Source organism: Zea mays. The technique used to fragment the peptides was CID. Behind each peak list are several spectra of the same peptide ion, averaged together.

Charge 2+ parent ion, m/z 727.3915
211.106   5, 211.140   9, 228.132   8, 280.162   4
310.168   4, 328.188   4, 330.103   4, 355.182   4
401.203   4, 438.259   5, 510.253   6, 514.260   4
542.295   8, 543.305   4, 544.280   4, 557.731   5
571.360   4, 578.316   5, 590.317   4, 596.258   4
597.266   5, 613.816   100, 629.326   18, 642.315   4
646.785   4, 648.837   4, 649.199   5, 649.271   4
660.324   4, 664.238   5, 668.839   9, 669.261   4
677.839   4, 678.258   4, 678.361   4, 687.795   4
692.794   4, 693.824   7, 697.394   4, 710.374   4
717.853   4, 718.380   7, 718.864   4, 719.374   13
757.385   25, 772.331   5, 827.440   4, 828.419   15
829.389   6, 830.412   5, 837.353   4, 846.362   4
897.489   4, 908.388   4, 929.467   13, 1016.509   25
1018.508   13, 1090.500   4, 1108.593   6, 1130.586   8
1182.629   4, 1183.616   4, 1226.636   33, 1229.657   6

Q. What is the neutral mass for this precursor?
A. The value is 1452.768 Da, the product of (m/z − 1.00728) and 2.

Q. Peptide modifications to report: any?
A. The answer is no.

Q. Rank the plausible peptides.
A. VQPLSTAQSPGAAAR (0.99)

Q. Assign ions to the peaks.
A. 211.11 is b2-NH3 | 211.14 is PL internal | 228.13 is b2 | 438.26 is b4 | 542.30 is y6 | 543.31 is y6 isotope | 613.82 is y13++ | 629.33 is y7 | 668.84 is y14-H2O++ | 677.84 is y14++ | 718.38 is parent-H2O++ | 718.86 is parent-NH3++ | 757.39 is y8 | 828.42 is y9 | 929.47 is y10 | 1016.51 is y11 | 1226.64 is y13

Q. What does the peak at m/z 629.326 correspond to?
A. That's y7 at m/z 629.326, in other words the last 7 residues (SPGAAAR), charge 1+.

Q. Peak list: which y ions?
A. y6, y7, y8, y9, y10, y11, y13 and y14.

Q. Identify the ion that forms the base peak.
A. The peak at m/z 613.816 is assigned to y13++, which represents the last 13 residues (PLSTAQSPGAAAR), charge 2+.